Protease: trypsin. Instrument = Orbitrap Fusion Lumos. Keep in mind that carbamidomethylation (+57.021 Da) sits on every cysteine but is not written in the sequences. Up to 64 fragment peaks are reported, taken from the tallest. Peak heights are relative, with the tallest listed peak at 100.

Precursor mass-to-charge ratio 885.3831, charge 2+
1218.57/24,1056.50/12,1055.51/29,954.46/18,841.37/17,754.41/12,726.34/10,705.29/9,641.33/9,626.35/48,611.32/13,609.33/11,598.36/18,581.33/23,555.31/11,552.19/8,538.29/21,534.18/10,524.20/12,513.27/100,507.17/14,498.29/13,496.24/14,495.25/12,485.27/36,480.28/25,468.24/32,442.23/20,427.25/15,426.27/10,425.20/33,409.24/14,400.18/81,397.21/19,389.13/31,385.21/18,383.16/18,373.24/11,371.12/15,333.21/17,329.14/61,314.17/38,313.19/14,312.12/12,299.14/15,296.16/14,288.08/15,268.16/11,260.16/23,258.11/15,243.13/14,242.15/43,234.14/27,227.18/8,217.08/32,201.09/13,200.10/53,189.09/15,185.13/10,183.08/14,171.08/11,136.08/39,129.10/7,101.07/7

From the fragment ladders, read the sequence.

Precursor (2+) at m/z 885.3831: neutral mass 1768.752 Da.

y ladder as read from the C-terminus, with water plus a proton (19.018) as the base:
y2 234.14: +215.12 = tentatively K + S, order unknown
y3 333.21: +99.07 = V
y4 480.28: +147.07 = F
y5 611.32: +131.04 = M
y6 726.34: +115.02 = D
y7 841.37: +115.03 = D
y8 954.46: +113.09 = L/I
y9 1055.51: +101.05 = T
y10 1218.57: +163.06 = Y
Whole peptide (MH+) minus the last y ion: 551.19 = a stretch that the mass alone does not identify

For the b series, read from the N-terminus and start from a proton (1.007):
b2 217.08: +216.07 = tentatively D + T, or E + S, order unknown
b4 389.13: +172.05 = tentatively D + G, order unknown
b5 552.19: +163.06 = Y

That gives (216.07 Da)(172.05 Da)YYTLDDMFV(215.12 Da); these steps do not settle the rest. L is written for L/I.

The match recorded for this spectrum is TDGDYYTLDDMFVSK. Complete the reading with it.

TD accounts for the 216.07 gap (calc. 216.075).
GD accounts for the 172.05 gap (calc. 172.048).
SK accounts for the 215.12 gap (calc. 215.127).
Peptide mass: 1768.750 Da (calculated).

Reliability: very high
Matched peaks: y(2) +SK at 234.14, y(3) +V at 333.21, y(4) +F at 480.28, y(5) +M at 611.32, y(6) +D at 726.34, y(7) +D at 841.37, y(8) +L at 954.46, y(9) +T at 1055.51, y(10) +Y at 1218.57, b(2) +TD at 217.08, b(4) +GD at 389.13, b(5) +Y at 552.19, y(1)-18 at 129.10, b(4)-18 at 371.12, b(5)-18 at 534.18, a(2) at 189.09, a(5) at 524.20, int(DGD) at 288.08, Imm-Y at 136.08